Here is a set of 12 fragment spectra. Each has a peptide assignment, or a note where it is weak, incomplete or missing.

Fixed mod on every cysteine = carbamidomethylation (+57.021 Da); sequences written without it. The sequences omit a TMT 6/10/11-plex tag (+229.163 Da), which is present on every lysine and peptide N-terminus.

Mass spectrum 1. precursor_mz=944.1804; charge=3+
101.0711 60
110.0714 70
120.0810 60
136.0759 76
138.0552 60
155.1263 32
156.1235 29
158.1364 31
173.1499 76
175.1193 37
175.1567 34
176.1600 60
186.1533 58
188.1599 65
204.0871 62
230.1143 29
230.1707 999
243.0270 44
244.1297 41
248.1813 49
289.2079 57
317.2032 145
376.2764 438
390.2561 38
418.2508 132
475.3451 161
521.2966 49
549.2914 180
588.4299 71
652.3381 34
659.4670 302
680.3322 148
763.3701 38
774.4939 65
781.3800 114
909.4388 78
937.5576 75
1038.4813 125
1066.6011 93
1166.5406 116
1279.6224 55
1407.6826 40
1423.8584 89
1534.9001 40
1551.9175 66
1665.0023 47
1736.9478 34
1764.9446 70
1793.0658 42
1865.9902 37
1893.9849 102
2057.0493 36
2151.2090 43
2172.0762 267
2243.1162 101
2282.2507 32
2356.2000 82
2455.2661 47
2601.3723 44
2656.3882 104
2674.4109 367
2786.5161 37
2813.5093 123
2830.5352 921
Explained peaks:
101.07: Q immonium
136.08: Y immonium
230.11: internal TQ
230.17: whole tag
289.21: a1
317.20: b1
376.28: y1
390.26: a2
418.25: b2
475.35: y2
521.30: a3
549.29: b3
588.43: y3
652.34: a4
659.47: y4
680.33: b4
763.37: b5-18
774.49: y5
781.38: b5
909.44: b6
937.56: y6
1038.48: b7
1066.60: y7
1166.54: b8
1279.62: b9
1407.68: b10
1423.86: y8
1534.90: y9-17
1551.92: y9
1665.00: y10
1736.95: a11
1764.94: b11
1793.07: y11
1865.99: a12
1893.98: b12
2057.05: b13
2151.21: y14
2172.08: b14
2243.12: b15
2282.25: y15
2356.20: b16
2455.27: b17
2830.54: precursor
Candidate: STMMTQEQIQKEYDALVK
Match probability: 99%
Cleavages seen: 17 of 17
Source protein: Unconventional myosin-VI (MYO6, Q9UM54)
Measured neutral mass: 2829.519 Da

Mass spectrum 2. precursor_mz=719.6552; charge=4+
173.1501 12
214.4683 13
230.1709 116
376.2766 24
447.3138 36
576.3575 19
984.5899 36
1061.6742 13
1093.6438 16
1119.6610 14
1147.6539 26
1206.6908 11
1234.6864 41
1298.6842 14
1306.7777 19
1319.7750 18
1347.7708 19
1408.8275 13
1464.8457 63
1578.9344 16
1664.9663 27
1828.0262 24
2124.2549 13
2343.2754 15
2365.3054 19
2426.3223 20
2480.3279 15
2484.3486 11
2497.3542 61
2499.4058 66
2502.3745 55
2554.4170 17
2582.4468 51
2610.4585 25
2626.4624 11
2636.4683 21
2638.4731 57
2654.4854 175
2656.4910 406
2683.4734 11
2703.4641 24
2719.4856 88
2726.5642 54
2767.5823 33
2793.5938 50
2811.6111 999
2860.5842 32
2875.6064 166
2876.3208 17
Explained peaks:
230.17: whole tag
376.28: y1
447.31: y2
576.36: y3
984.59: b5-64
1061.67: y5
1147.65: b6-64
1234.69: b7-64
1298.68: b7
1306.78: y8
1347.77: b8-64
1464.85: y10
1664.97: y12
1828.03: y13
2365.31: b16-64
2499.41: y17
2875.61: precursor
Candidate: M(ox)GQKEYSIGTGSTKQEAK
Match probability: 90%
Cleavages seen: 10 of 17
Source protein: Interferon-induced, double-stranded RNA-activated protein kinase (EIF2AK2, P19525)
Measured neutral mass: 2874.592 Da

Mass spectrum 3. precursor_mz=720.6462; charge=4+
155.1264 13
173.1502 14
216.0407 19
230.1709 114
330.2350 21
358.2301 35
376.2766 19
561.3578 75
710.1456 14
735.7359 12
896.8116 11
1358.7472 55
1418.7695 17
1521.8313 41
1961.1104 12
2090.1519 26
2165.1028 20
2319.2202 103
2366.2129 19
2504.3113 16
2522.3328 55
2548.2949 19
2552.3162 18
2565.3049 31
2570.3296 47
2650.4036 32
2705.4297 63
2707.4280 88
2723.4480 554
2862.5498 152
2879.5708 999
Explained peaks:
230.17: whole tag
330.24: a1
358.23: b1
376.28: y1
561.36: y3
1358.75: b10
1521.83: y10
1961.11: b14
2090.15: b15
2319.22: b17
2504.31: b19
2522.33: y19
2879.57: precursor
Candidate: QGAGATNGKDKTSGENDGQK
Match probability: 90%
Cleavages seen: 6 of 19
Source protein: Calmodulin regulator protein PCP4 (PCP4, P48539)
Measured neutral mass: 2878.556 Da

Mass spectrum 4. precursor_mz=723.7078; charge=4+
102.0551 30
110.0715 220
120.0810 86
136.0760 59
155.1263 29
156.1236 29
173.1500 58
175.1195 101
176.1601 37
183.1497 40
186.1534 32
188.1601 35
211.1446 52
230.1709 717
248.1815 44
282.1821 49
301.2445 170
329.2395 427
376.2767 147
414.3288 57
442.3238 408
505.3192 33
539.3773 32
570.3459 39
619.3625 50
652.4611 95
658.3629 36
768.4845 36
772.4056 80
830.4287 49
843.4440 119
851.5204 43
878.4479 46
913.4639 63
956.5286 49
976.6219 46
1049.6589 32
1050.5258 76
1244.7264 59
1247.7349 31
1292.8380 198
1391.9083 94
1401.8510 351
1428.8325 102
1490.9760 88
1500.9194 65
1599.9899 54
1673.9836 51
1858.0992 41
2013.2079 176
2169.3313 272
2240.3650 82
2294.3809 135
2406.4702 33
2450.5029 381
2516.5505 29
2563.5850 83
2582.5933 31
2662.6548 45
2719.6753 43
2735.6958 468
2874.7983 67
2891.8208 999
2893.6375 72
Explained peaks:
102.06: E immonium
183.15: internal IP-28
211.14: internal IP
230.17: whole tag
282.18: internal PLA
301.24: a1
329.24: b1
376.28: y1
414.33: a2
442.32: b2
505.32: y2
539.38: b3
570.35: internal PKD
619.36: y3
652.46: b4
768.48: internal PKDVV
851.52: internal PLAPKD
976.62: y4
1292.84: b8
1391.91: b9
1401.85: y8
1490.98: b10
1500.92: y9
1599.99: y10
2169.33: y13
2240.37: y14
2450.50: y16
2516.55: b17
2563.59: y17
2891.82: precursor
Candidate: VIPLAPKDVVPTNLKNEK
Match probability: 99%
Cleavages seen: 12 of 17
Source protein: Origin recognition complex subunit 1 (ORC1, Q13415)
Measured neutral mass: 2890.802 Da

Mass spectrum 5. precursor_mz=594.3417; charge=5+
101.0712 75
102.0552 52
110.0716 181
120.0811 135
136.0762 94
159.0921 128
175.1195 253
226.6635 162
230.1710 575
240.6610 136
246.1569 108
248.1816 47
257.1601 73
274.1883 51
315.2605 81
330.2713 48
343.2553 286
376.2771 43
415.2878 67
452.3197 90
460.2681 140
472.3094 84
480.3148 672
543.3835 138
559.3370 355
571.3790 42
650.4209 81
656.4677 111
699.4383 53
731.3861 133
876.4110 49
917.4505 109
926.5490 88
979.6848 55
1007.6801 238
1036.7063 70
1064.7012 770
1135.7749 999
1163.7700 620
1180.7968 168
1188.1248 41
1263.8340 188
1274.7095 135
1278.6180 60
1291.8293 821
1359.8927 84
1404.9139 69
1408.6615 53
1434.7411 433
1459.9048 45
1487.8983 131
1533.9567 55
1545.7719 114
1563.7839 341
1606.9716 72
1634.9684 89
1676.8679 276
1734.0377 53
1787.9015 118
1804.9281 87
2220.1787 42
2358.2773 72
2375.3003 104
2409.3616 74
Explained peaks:
101.07: Q immonium
102.06: E immonium
110.07: H immonium
159.09: W immonium
175.12: y1
230.17: whole tag
240.66: b2^2
257.16: y2-17
274.19: y2
315.26: a1
343.26: b1
415.29: internal GK
452.32: a2
460.27: y3
472.31: internal GKG
480.31: b2
559.34: y4
571.38: internal GKGV
650.42: b4
731.39: y6
917.45: y8
979.68: a5
1007.68: b5
1036.71: a6
1064.70: b6
1135.77: a7
1163.77: b7
1263.83: a8
1274.71: y9
1291.83: b8
1404.91: b9
1434.74: y10
1533.96: b10
1545.77: y11-18
1563.78: y11
1676.87: y12
1787.90: y13-17
1804.93: y13
2358.28: y17-17
2375.30: y17
2409.36: b16
Candidate: LHIGKGVQLECKGEGDVWVR
Match probability: 99%
Cleavages seen: 17 of 19
Source protein: Mothers against decapentaplegic homolog 4 (SMAD4, Q13485)
Measured neutral mass: 2966.672 Da

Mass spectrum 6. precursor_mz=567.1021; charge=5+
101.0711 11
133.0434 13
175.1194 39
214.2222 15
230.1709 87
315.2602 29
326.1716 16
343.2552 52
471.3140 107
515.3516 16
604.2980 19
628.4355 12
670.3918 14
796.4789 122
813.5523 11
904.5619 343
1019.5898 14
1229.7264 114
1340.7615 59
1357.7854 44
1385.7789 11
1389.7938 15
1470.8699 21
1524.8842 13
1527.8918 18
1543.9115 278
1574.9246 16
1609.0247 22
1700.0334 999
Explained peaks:
133.04: C(cam) immonium
230.17: whole tag
604.30: b3
Candidate: EMNPALGIDCLHKGTNDMK
Match probability: 60%
Next best: another sequence or form (confidence 40%)
Measured neutral mass: 2830.474 Da

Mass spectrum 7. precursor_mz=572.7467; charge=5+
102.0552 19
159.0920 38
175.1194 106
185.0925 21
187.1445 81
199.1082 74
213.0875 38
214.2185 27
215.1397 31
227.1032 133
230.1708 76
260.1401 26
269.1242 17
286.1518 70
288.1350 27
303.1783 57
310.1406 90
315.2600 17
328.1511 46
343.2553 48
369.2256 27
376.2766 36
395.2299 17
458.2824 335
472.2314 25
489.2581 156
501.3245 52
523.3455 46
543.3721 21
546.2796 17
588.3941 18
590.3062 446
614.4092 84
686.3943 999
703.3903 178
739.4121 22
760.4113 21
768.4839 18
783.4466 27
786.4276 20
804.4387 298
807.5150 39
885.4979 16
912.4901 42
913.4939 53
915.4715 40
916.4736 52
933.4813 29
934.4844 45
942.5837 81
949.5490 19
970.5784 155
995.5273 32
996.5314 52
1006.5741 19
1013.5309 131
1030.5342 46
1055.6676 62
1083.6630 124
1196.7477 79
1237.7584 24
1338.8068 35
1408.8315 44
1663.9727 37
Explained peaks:
102.06: E immonium
230.17: whole tag
376.28: y1
523.35: y2
807.52: b3
942.58: a4
970.58: b4
1055.67: a5
1083.66: b5
1196.75: b6
1237.76: y6
1338.81: y7
1408.83: b8
1663.97: y10
Candidate: KYGYILPDITKDELFK
Match probability: 90%
Cleavages seen: 9 of 15
Source protein: Large ribosomal subunit protein uL15m (MRPL15, Q9P015)
Measured neutral mass: 2858.697 Da

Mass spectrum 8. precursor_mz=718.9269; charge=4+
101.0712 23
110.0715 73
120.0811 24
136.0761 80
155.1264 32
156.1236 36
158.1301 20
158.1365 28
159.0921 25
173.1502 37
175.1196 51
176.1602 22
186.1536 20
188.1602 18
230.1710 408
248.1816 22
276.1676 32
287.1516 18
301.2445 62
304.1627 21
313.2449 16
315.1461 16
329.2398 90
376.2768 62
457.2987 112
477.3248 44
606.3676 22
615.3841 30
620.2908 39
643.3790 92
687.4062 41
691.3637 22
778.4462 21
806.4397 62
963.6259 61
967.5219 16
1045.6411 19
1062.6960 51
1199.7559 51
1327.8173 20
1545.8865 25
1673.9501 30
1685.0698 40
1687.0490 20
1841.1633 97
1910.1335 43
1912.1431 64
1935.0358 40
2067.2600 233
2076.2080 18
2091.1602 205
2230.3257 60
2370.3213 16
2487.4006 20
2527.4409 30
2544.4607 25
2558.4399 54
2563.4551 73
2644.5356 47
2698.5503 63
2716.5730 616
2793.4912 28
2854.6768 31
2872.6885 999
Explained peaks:
101.07: Q immonium
110.07: H immonium
136.08: Y immonium
159.09: W immonium
230.17: whole tag
301.24: a1
329.24: b1
376.28: y1
457.30: b2
477.32: y2
606.37: y3
615.38: a3
643.38: b3
778.45: a4
806.44: b4
963.63: y4
1062.70: y5
1199.76: y6
1327.82: y7
1545.89: b9
1673.95: b10
1685.07: y8
1841.16: y10
2067.26: y12
2230.33: y13
2527.44: y15-17
2544.46: y15
2872.69: precursor
Candidate: VQWYPEGVKQHVKETK
Match probability: 99%
Cleavages seen: 13 of 15
Source protein: (E3-independent) E2 ubiquitin-conjugating enzyme (UBE2O, Q9C0C9)
Measured neutral mass: 2871.678 Da

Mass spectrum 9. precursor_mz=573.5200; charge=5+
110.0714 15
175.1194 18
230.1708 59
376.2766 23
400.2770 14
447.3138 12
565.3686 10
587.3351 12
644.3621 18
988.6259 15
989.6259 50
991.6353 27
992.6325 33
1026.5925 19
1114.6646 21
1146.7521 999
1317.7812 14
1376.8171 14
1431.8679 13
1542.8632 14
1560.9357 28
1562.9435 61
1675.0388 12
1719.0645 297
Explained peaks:
110.07: H immonium
230.17: whole tag
376.28: y1
587.34: b3
1114.66: y5
1542.86: y10
Candidate: QQTPPGLCPLAGNSVHEDKK
Match probability: 60%
Next best: another sequence or form (confidence 40%)
Measured neutral mass: 2862.564 Da

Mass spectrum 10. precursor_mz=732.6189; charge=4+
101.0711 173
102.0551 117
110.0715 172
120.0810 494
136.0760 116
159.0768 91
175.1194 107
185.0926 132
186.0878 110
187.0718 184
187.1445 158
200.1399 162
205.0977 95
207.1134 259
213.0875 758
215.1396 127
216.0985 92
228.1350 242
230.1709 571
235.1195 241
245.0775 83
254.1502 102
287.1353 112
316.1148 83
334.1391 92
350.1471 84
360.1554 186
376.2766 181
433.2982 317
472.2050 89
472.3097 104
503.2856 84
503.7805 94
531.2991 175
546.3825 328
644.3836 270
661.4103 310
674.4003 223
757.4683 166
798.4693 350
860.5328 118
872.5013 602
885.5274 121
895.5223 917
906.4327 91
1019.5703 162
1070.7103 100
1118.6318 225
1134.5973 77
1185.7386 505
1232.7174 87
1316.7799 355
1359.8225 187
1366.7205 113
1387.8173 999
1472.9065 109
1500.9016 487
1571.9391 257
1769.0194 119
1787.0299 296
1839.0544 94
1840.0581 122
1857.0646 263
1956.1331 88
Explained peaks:
101.07: Q immonium
102.06: E immonium
110.07: H immonium
120.08: F immonium
136.08: Y immonium
175.12: y1
230.17: whole tag
531.30: b3
644.38: b4
757.47: b5
885.53: b6
Candidate: TAELLQVANYGVGGQYEPHFDFSR
Match probability: 60%
Next best: another sequence or form (confidence 40%)
Measured neutral mass: 2926.446 Da

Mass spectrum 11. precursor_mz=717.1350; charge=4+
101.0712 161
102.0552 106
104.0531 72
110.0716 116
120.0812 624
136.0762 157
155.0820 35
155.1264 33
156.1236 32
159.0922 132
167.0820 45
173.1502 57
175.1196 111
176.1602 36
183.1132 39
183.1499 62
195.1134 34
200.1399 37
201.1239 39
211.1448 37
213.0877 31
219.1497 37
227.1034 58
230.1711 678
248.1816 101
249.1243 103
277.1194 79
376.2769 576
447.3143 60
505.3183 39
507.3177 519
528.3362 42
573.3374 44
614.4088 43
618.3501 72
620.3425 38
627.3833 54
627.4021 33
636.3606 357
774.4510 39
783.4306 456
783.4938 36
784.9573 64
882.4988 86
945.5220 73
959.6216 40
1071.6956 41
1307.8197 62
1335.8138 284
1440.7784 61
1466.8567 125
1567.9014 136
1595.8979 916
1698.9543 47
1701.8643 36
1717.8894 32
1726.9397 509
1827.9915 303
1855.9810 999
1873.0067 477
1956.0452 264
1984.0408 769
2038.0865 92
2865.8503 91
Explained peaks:
101.07: Q immonium
102.06: E immonium
104.05: M immonium
120.08: F immonium
230.17: whole tag
249.12: internal FE-28
277.12: internal FE
376.28: y1
507.32: y2
618.35: y3-18
636.36: y3
783.43: y4
882.50: y5
1307.82: a5
1335.81: b5
1466.86: b6
1567.90: a7
1595.90: b7
1698.95: a8
1726.94: b8
1827.99: a9
1855.98: b9
1956.05: a10
1984.04: b10
Candidate: MKKMEMEMEQVFEMK
Match probability: 99%
Cleavages seen: 10 of 14
Source protein: Septin-7 (SEPTIN7, Q16181)
Measured neutral mass: 2864.511 Da

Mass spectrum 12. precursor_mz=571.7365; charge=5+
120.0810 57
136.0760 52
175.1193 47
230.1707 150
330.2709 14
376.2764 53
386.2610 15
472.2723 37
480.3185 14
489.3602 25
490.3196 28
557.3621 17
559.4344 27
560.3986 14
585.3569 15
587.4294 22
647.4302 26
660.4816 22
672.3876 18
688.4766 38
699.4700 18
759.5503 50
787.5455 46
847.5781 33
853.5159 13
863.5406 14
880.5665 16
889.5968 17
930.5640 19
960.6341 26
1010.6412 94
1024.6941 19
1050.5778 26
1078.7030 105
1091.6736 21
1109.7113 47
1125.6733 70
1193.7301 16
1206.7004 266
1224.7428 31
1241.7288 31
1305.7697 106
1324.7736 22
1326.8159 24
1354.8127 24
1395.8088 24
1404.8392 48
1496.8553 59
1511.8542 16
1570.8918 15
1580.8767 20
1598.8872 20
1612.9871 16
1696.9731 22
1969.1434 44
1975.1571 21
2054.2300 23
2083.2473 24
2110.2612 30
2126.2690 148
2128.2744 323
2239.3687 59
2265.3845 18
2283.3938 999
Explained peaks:
120.08: F immonium
136.08: Y immonium
230.17: whole tag
376.28: y1
490.32: y3
847.58: y4
1010.64: y5
1109.71: y6
1125.67: b5
1224.74: b6
1511.85: b9
1570.89: a10
1580.88: b10-18
1598.89: b10
Candidate: YLDFKVTEGSFVYKGGK
Match probability: 90%
Cleavages seen: 9 of 16
Source protein: Rab GDP dissociation inhibitor beta (GDI2, P50395)
Measured neutral mass: 2853.646 Da

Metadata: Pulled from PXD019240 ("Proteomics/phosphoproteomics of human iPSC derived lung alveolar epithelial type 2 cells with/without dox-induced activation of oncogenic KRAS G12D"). The sample analysed here came from Homo sapiens. The proteins underwent trypsin digestion. Tandem mass spectra were obtained on Q Exactive HF-X. Note that fragments of known charge are reported as if singly charged.